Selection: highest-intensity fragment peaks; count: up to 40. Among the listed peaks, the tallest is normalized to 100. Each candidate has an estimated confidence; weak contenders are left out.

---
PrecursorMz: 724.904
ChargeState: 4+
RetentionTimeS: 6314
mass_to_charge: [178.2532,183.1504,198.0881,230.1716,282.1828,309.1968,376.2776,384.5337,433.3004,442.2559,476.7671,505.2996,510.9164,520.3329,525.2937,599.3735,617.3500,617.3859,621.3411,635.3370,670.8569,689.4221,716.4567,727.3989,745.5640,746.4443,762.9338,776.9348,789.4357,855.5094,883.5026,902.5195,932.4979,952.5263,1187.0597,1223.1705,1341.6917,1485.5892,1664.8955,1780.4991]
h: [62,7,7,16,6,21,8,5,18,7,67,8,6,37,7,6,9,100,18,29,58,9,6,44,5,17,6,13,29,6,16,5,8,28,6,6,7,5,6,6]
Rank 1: (tmt)-FQLAGHC(cam)P(ox)IALVGGGTGLIGDPSGK(tmt)
ID confidence: 0.75
Not ruled out: something unlisted - 0.25
Precursor neutral mass: 2895.587 Da
Peak assignments: 617.39: y4, 670.86: b10++, 727.40: b11++, 520.33: y3, 789.44: y6, 635.34: b9++, 309.20: y4++, 433.30: y2, 746.44: b5, 883.50: b6, 230.17: whole tag, 776.93: b12++, 689.42: b4, 505.30: b2, 376.28: y1, 932.50: b17-H2O++, 442.26: b6++, 599.37: y4-H2O, 855.51: a6, 902.52: y7

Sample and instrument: Sampled organism(s): Desulfitobacterium hafniense DCB-2. The sample: strain: DCB-2; material: cells; extract: OFF-Gel peptide fraction; fraction: 09. Proteins were proteolysed with trypsin. The instrument in this experiment was Orbitrap Fusion Lumos; ions were fragmented by HCD.